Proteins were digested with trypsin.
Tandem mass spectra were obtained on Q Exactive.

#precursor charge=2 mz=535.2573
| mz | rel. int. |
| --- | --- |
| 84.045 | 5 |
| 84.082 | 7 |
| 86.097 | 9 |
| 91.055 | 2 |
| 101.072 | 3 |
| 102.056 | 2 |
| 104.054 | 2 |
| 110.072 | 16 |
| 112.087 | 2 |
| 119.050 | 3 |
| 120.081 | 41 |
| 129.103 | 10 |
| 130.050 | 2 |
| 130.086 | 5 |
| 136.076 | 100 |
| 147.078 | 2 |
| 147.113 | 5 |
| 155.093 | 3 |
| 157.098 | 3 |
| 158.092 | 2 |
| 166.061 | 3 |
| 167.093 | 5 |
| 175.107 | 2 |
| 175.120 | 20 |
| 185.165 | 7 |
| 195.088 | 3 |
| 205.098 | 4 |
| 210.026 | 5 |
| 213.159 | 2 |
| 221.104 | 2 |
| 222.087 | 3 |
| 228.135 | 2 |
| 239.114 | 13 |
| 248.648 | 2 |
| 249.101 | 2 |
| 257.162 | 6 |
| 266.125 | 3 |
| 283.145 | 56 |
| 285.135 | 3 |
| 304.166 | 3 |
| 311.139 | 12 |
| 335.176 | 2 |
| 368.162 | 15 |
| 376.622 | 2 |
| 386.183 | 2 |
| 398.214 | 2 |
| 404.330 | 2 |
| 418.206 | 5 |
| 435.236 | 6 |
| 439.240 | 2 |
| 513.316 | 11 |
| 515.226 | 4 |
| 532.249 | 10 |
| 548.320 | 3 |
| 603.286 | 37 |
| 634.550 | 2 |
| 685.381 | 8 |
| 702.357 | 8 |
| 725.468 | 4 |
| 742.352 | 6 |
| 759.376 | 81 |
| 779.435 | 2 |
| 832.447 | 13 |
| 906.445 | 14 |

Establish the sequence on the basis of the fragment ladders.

Charge 2+ and m/z 535.2573 put the neutral mass of the precursor at 1068.500 Da.

y fragments, read from the C-terminus, starting with one water and one proton (19.018):
y1 175.120: +156.102 = R
y3 418.206: +243.086 = a gap that may be D + Q, or E + N, or G + W (this step gives no order)
y4 532.249: +114.043 = N
y5 603.286: +71.037 = A
y6 702.357: +99.071 = V
y7 759.376: +57.019 = G
y8 906.445: +147.069 = F
From the last y ion to the intact peptide (MH+): 163.06 = Y

The b series goes from the N-terminus, and its starting value is a proton (1.007):
b2 311.139: +310.132 = a gap that may be F + Y (this step gives no order)
b3 368.162: +57.023 = G

These steps get as far as YFGVAN[gap 243.086]R, leaving the gaps open.

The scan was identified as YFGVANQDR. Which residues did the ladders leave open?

243.086: QD, 243.086 by calculation
The peptide's calculated mass is 1068.499 Da.

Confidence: 99%
Fragment ions: Q-NH3 immonium (84.05), Q immonium (101.07), R-NH3 immonium (112.09), F immonium (120.08), internal GV-CO (129.10), Y immonium (136.08), internal GV (157.10), y1-NH3 (158.09), y1 (175.12), internal FG (205.10), internal GVA (228.14), a2 (283.15), internal FGV (304.17), b2 (311.14), b3 (368.16), y3 (418.21), y4-NH3 (515.23), y4 (532.25), y5 (603.29), y6 (702.36), y7-NH3 (742.35), y7 (759.38), y8 (906.45)